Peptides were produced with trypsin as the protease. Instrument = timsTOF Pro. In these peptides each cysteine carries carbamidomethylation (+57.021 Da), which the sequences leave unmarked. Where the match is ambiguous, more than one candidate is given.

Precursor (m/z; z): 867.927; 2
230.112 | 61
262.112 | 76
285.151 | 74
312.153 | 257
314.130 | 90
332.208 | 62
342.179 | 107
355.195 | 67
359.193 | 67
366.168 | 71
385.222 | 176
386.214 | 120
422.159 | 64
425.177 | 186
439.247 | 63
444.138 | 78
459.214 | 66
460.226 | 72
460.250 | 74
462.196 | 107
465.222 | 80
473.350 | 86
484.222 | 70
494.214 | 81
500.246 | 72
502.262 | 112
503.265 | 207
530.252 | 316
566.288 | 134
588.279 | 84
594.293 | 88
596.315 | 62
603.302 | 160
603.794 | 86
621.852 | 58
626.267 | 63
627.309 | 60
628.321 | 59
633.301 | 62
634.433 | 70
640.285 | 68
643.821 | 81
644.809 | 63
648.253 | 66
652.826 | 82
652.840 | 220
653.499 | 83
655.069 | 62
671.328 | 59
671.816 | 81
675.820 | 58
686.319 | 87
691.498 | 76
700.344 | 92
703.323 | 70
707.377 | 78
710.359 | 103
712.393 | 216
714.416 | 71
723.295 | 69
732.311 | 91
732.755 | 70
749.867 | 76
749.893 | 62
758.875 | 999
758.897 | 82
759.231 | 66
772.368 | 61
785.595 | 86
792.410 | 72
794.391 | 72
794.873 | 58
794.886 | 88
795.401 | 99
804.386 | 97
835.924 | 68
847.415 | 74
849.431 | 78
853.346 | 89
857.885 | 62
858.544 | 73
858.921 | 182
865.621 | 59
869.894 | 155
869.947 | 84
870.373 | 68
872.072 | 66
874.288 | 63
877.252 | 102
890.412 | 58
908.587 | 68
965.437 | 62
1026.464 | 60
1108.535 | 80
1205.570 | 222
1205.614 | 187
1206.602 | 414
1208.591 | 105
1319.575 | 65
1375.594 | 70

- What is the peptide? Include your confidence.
  #1 FAPDVPQMHVIDHTK 99%

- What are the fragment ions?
  758.875 [y13++]; 530.252 [b5]; 312.153 [int. PDV]; 652.840 [y11++]; 712.393 [y6]; 1205.614 [y10]; 858.921 [precursor-H2O++]; 385.222 [y3]; 603.302 [y10++]; 502.262 [a5]; 710.359 [y12++]; 594.293 [y10-H2O++]; 794.886 [b14++]; 494.214 [int. PQMH]; 643.821 [y11-H2O++]; 1108.535 [y9]; 749.867 [y13-H2O++]; 794.391 [y14++]; 500.246 [y4]; 596.315 [y5-NH3]; 627.309 [b6]; 675.820 [b12++]

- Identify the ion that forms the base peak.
  m/z 758.875 is identified as y13++, representing the last 13 residues (PDVPQMHVIDHTK), charge 2+.

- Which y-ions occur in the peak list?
  y3, y4, y6, y9, y10, y11, y12, y13 and y14.

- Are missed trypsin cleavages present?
  Count: 0.

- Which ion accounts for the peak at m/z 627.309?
  Ion b6 is the peak at m/z 627.309: the first 6 residues (FAPDVP), charge 1+.